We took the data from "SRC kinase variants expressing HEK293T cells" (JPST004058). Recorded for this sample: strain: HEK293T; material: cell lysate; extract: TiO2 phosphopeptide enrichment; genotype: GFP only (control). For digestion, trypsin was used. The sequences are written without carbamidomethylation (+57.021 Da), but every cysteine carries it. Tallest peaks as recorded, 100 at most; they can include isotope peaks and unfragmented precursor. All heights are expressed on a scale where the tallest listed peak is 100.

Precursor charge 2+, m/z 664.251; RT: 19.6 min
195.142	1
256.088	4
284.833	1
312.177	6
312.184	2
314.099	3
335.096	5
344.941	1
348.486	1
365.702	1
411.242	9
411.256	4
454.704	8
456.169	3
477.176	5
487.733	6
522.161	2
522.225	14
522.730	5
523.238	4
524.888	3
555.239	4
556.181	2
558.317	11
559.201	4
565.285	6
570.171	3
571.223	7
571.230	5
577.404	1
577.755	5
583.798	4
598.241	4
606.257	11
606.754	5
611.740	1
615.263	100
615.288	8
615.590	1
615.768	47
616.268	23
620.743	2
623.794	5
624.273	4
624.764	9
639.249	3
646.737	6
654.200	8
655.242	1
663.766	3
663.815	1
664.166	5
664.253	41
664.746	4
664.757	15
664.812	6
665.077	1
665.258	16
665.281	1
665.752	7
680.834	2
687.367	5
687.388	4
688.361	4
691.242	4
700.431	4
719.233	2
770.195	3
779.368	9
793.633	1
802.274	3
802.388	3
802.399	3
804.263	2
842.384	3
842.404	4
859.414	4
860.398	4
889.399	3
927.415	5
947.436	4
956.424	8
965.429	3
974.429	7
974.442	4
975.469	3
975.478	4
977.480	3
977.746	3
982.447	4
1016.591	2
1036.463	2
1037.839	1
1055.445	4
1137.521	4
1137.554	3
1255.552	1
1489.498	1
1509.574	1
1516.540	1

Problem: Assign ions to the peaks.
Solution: y2 at 312.177 | y3 at 411.242 | y4 at 558.317 | y5 at 687.367 | y6 at 802.388 | y7 at 859.414 | y8 at 974.429 | y9²⁺ at 571.223 | b7 at 770.195 | y7-NH3 at 842.384 | y8-H2O at 956.424 | y9-H3PO4²⁺ at 522.225 | b3-H3PO4 at 256.088 | prec-H3PO4²⁺ at 615.263 | prec-H2O²⁺ at 655.242 | prec²⁺ at 664.253 | y9-H3PO4²⁺ isotope at 522.730 | prec-H3PO4²⁺ isotope at 615.768 | prec-H3PO4²⁺ 2nd isotope at 616.268 | prec²⁺ isotope at 664.757 | prec²⁺ 2nd isotope at 665.258

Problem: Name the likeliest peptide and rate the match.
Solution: {"GES[Phospho]DGDEFVHR": "99%"}

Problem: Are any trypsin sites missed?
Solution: None.

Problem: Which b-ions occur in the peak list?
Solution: b7.

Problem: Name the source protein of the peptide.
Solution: WW domain-binding protein 11 (WBP11, Q9Y2W2), residues 281 to 291.